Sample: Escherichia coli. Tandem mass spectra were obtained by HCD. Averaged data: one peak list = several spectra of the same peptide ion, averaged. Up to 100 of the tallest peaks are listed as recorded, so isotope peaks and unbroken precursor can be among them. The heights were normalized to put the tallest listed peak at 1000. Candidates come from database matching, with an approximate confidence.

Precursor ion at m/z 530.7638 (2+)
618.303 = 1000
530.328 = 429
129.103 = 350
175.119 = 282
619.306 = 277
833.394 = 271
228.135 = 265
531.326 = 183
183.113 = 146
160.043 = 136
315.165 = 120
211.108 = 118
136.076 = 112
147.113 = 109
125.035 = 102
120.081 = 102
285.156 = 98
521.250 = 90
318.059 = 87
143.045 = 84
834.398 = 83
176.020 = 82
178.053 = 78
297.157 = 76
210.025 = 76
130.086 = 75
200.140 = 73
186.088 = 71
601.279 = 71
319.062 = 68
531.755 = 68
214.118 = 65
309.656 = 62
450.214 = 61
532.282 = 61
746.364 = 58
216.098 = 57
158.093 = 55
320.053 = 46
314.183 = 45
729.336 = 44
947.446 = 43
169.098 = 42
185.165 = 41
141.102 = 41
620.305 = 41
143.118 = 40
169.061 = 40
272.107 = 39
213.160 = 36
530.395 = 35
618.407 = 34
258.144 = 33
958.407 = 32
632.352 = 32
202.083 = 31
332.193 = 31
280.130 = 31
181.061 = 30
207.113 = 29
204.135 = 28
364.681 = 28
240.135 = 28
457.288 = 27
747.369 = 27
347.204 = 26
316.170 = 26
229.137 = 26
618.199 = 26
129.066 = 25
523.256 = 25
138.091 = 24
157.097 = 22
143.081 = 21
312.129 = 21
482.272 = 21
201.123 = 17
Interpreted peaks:
| m/z | ion |
|---|---|
| 175.119 | y1 |
| 347.204 | y3 |
| 450.214 | y4 |
| 521.250 | y5 |
| 618.303 | y6 |
| 309.656 | y6++ |
| 746.364 | y7 |
| 833.394 | y8 |
| 947.446 | y9 |
| 228.135 | b2 |
| 315.165 | b3 |
| 158.093 | y1-NH3 |
| 601.279 | y6-NH3 |
| 729.336 | y7-NH3 |
| 364.681 | y7-H2O++ |
| 211.108 | b2-NH3 |
| 297.157 | b3-H2O |
| 523.256 | b5-NH3 |
| 200.140 | a2 |
| 141.102 | int(PA-CO) |
| 169.098 | int(PA) |
| 202.083 | int(NS) |
| 216.098 | int(SQ) |
| 272.107 | int(PAC) |
| 229.137 | b2 iso1 |
| 316.170 | b3 iso1 |
| 619.306 | y6 iso1 |
| 620.305 | y6 iso2 |
| 747.369 | y7 iso1 |
| 834.398 | y8 iso1 |
Suggested sequence: LNSQPACTAR, near certain, 99%
Modified residues: none | From protein: Bifunctional polymyxin resistance protein ArnA (arnA, P77398)